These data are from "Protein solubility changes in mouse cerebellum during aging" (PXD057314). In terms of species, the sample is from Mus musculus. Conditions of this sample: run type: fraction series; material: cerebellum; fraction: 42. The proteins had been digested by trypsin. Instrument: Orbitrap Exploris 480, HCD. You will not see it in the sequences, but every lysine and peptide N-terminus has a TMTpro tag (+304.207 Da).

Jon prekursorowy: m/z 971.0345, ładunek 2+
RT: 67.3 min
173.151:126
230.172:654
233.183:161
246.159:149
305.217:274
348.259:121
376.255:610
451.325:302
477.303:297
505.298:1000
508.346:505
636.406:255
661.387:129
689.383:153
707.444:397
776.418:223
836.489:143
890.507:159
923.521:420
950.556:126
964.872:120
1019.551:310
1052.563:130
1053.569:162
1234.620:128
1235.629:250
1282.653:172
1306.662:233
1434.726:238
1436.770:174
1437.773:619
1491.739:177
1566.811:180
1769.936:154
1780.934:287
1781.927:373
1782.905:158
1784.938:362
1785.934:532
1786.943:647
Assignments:
451.325  y1 +K
508.346  y2 +G
636.406  y3 +Q
707.444  y4 +A
836.489  y5 +E
923.521  y6 +S
1052.563  y7 +E
1436.770  y11
376.255  b1 +A
505.298  b2 +E
689.383  b4 +PS
776.418  b5 +S
1234.620  b9
348.259  a1
477.303  a2
661.387  a4
305.217  whole tag
1053.569  y7 M+1
Peptide call: AEPSSLESEAQGK (prob. 0.99)
PTMs: only the fixed ones; Calculated mass: 1940.0348 Da; Mass error: +10.1 ppm; Explained intensity: 47%; Bonds covered: 11 of 12; Protein: Isoform 8 of Band 4.1-like protein 3 (Epb41l3, Q9WV92-8); Species: Mus musculus; Order not shown by the fragments: P3-S4